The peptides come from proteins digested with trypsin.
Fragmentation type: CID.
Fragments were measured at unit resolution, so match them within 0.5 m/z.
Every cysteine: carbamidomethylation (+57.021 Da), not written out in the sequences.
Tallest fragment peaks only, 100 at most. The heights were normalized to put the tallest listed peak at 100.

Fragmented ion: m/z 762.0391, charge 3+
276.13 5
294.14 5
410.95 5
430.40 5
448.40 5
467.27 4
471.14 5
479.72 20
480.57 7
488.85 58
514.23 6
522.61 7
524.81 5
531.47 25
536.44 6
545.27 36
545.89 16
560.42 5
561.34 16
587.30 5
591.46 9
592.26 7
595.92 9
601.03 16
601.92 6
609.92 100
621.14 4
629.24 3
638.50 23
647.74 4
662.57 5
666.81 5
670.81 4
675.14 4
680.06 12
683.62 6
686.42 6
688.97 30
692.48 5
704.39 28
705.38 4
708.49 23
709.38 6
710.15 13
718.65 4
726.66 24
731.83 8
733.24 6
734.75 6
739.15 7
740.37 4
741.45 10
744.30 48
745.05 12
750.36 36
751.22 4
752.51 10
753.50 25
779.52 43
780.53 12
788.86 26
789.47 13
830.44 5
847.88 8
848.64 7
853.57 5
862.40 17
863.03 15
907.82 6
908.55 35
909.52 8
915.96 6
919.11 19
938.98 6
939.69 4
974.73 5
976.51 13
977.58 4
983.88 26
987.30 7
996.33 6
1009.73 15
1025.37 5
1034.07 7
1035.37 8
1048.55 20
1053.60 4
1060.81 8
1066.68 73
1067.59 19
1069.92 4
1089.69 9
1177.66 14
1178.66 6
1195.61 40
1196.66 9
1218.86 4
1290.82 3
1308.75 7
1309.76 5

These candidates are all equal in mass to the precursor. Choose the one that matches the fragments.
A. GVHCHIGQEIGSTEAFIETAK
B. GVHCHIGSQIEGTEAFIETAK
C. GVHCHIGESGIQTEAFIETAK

GVHCHIGSQIEGTEAFIETAK (B).

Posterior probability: 99%
Marked peaks: b3 294.14, y4-H2O 430.40, y4 448.40, b9(2+) 488.85, b10(2+) 545.27, y5 561.34, b5 591.46, b11-H2O(2+) 601.03, b11(2+) 609.92, b12(2+) 638.50, b13-H2O(2+) 680.06, b6-H2O 686.42, b13(2+) 688.97, b6 704.39, b6 13C 705.38, y6 708.49, y6 13C 709.38, y13-H2O(2+) or y19(3+) 710.15, b14(2+) or y14-H2O(2+) 753.50, y7 779.52, y7 13C 780.53, b15(2+) 788.86, b8-H2O 830.44, y16(2+) 847.88, b16(2+) 862.40, y8 908.55, y8 13C 909.52, b17(2+) 919.11, b9 976.51, b9 13C 977.58, b18(2+) 983.88, y9 1009.73, b19(2+) 1034.07, y10 1066.68, y10 13C 1067.59, b10 1089.69, y11-H2O 1177.66, y11 1195.61, y11 13C 1196.66, y12 1308.75, y12 13C 1309.76